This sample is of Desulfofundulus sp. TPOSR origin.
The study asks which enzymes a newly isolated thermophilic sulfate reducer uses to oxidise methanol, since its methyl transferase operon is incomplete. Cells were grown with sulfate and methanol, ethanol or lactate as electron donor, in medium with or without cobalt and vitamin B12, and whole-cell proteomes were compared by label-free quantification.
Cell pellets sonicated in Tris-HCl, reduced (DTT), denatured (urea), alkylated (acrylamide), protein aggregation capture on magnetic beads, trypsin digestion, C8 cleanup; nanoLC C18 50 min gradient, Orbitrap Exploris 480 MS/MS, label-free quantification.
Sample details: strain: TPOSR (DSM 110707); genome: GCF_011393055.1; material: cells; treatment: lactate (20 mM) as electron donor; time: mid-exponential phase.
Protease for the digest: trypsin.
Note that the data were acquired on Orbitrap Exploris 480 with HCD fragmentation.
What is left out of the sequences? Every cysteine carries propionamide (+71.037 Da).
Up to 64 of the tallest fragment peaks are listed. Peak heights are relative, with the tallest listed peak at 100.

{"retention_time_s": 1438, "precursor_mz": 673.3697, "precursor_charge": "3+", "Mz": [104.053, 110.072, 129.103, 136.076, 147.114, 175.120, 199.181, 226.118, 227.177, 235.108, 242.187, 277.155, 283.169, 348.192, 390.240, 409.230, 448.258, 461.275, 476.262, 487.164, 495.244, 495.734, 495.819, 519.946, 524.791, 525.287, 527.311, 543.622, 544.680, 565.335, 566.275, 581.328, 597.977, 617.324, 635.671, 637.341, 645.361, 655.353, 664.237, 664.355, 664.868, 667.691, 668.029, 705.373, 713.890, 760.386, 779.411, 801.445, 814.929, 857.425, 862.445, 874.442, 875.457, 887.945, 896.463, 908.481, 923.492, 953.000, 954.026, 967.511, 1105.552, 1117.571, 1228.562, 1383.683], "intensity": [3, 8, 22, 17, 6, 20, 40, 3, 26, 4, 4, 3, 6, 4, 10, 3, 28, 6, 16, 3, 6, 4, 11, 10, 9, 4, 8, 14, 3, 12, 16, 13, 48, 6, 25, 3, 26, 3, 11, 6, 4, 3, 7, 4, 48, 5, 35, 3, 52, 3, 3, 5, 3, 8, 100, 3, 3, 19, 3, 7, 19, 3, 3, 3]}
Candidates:
- ILYAMHQLGLTPDRPHR (0.99)
Calculated mass: 2017.0680 Da | Precursor error: +9.5 ppm | Backbone bonds with an ion: 11 of 16 | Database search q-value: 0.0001 | From protein: DNA gyrase subunit A (gyrA, A0A1M6D0Y0) | Position in protein: 49-65 | Precursor neutral mass: 2017.087 Da
Peak labels: 175.120 [y1], 409.230 [y3], 565.335 [y4], 283.169 [y4^2+], 524.791 [y9^2+], 581.328 [y10^2+], 645.361 [y11^2+], 713.890 [y12^2+], 779.411 [y13^2+], 814.929 [y14^2+], 543.622 [y14^3+], 896.463 [y15^2+], 597.977 [y15^3+], 953.000 [y16^2+], 635.671 [y16^3+], 227.177 [b2], 390.240 [b3], 461.275 [b4], 760.386 [y6-NH3], 705.373 [y12-NH3^2+], 887.945 [y15-NH3^2+], 199.181 [a2], 667.691 [p-NH3^3+], 235.108 [YA internal], 277.155 [LY internal], 348.192 [LYA internal], 104.053 [immonium M], 110.072 [immonium H], 136.076 [immonium Y], 668.029 [p-NH3^3+ 13C]